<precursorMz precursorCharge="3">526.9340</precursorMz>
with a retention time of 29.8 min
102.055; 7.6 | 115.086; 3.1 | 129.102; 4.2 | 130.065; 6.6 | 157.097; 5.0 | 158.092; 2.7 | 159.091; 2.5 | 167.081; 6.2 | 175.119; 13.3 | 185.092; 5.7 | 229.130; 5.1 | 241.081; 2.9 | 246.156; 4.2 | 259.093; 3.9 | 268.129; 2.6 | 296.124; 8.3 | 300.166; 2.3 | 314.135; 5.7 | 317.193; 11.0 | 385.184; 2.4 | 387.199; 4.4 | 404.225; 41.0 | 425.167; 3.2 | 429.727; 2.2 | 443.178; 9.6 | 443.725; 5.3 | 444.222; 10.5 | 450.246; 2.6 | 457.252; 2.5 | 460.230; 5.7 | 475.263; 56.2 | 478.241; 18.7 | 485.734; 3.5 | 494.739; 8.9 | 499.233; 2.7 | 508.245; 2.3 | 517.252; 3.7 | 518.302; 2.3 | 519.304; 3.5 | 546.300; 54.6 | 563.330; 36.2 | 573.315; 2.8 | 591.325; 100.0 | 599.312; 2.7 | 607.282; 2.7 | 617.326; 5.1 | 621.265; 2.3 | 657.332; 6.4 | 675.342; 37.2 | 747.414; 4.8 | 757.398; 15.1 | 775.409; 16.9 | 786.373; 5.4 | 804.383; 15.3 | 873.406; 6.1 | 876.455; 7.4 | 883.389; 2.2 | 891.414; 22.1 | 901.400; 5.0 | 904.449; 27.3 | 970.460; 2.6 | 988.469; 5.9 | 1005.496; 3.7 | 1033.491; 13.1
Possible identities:
- RYGTLPSEEAASAAR | high
Modifications: none | Elemental formula: C66H107N21O24 | Monoisotopic mass: 1577.7798 Da | Precursor mass error: +0.2 ppm | Matched intensity: 91% | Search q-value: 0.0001 | Protein: WPP domain-containing protein (KIW84_051413, A0A9D4WM09) | Order taken from the database: R1-T4
Matched peaks:
ion	m/z
y1	175.119
y2	246.156
y3	317.193
y4	404.225
y5	475.263
y6	546.300
y7	675.342
y8	804.383
y9	891.414
y10	988.469
y10^2	494.739
b4	478.241
b5	591.325
b7	775.409
b8	904.449
b9	1033.491
b9^2	517.252
y1-17	158.092
y2-17	229.130
y3-17	300.166
y4-17	387.199
y5-18	457.252
y7-18	657.332
y8-18	786.373
y9-18	873.406
y10-18	970.460
y10-18^2	485.734
b4-18	460.230
b5-18	573.315
b7-18	757.398
b8-18^2	443.725
b9-18^2	508.245
a4	450.246
a5	563.330
a7	747.414
a8	876.455
a9	1005.496
PS-28 internal	157.097
PS-18 internal	167.081
PS internal	185.092
EE-18 internal	241.081
EE internal	259.093
PSE-18 internal	296.124
PSE internal	314.135
PSEE internal	443.178
imm E	102.055

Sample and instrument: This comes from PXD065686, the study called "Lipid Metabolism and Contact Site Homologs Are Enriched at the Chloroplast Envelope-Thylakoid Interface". The origin of the sample is Lathyrus oleraceus. Experimental condition: material: chloroplast membrane fraction; extract: sucrose gradient membrane fraction, in-gel tryptic digest. For digestion, trypsin was used. Source instrument: Orbitrap Eclipse.